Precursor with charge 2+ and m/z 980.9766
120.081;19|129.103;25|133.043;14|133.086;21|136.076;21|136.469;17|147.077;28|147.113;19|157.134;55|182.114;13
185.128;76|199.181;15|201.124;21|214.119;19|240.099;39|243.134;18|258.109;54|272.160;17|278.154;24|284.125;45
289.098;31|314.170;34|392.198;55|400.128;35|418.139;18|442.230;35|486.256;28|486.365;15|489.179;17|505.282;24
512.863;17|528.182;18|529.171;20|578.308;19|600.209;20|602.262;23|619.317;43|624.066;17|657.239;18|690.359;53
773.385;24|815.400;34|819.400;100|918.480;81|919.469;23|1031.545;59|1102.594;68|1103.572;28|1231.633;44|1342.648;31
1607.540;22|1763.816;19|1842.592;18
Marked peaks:
  147.113 y1 +K
  278.154 y2 +M
  392.198 y3 +N
  505.282 y4 +I
  619.317 y5 +N
  690.359 y6 +A
  819.400 y7 +E
  918.480 y8 +V
  1031.545 y9 +L
  1102.594 y10 +A
  1231.633 y11 +E
  185.128 b2 +AL
  314.170 b3 +E
  442.230 b4 +Q
  602.262 b5 +C(cam)
  1342.648 b12
  129.103 y1-18
  815.400 y14-18^2
  157.134 a2
  240.099 EQ-18 internal
  243.134 LE internal
  258.109 EQ internal
  289.098 QC(cam) internal
  400.128 EQC(cam)-18 internal
  418.139 EQC(cam) internal
  489.179 C(cam)QEA internal
  133.043 C(cam) immonium
Candidates:
1. ALEQC(cam)QEALVEANINMK (confidence 99%)
Modifications: carbamidomethylation on C5
Theoretical neutral mass: 1959.9394 Da
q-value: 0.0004

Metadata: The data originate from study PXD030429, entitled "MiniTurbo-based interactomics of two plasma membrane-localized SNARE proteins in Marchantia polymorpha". Derived from Marchantia polymorpha. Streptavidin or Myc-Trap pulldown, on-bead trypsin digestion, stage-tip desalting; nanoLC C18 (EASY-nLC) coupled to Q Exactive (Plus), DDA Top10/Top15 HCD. The digest was prepared with trypsin. Fragmentation: HCD; instrument: Q Exactive.